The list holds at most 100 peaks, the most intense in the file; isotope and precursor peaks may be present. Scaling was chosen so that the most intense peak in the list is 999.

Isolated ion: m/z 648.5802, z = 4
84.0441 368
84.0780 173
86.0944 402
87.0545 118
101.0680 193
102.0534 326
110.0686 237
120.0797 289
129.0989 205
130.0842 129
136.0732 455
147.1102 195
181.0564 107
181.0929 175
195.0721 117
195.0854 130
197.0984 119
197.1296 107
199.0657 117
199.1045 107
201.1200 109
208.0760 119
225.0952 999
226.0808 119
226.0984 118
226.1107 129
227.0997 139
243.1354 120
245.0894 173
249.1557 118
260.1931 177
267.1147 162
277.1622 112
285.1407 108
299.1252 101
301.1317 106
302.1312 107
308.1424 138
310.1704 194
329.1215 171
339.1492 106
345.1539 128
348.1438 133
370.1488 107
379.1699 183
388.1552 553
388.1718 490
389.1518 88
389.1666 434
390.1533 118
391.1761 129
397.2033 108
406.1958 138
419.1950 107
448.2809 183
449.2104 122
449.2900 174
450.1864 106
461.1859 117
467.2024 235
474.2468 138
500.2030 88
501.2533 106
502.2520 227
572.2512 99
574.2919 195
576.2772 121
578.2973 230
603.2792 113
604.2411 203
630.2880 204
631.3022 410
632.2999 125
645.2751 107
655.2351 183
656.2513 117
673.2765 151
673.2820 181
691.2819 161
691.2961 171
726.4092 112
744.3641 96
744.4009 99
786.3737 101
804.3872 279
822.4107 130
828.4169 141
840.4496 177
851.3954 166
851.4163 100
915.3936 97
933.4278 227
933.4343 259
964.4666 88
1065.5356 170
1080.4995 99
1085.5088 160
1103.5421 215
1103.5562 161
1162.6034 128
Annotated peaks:
147.11  y1
310.17  y2
574.29  y4
851.40  y6
964.47  y7
1065.54  y8
1162.60  y9
631.30  y10++
225.10  b2
339.15  b3
467.20  b4
604.24  b5
691.30  b6
804.39  b7
933.43  b8
1103.54  b10
130.08  y1-NH3
474.25  y7-NH3++
450.19  b4-NH3
673.28  b6-H2O
786.37  b7-H2O
915.39  b8-H2O
1085.51  b10-H2O
197.10  a2
379.17  YNT internal
84.04  E-H2O immonium
86.09  L/I immonium
87.05  N immonium
102.05  E immonium
110.07  H immonium
136.07  Y immonium
226.10  b2 isotope
Putative IDs: {"SHNQHSIEIGVQVPTIYNTYYK": "99%"}
PTMs: none; Elemental formula: C117H175N31O36; Precursor mass error: +3.9 ppm; Explained intensity: 41%; Cleavages seen: 16 of 21; Neutral mass: 2590.292 Da; Stretches of unproven order: S1-H2, I9-G10, V11-Q12, Y17-N18, T19-Y20

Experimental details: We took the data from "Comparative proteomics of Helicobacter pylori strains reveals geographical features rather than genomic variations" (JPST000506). Recorded for this sample: organism: Helicobacter pylori. enzyme=trypsin.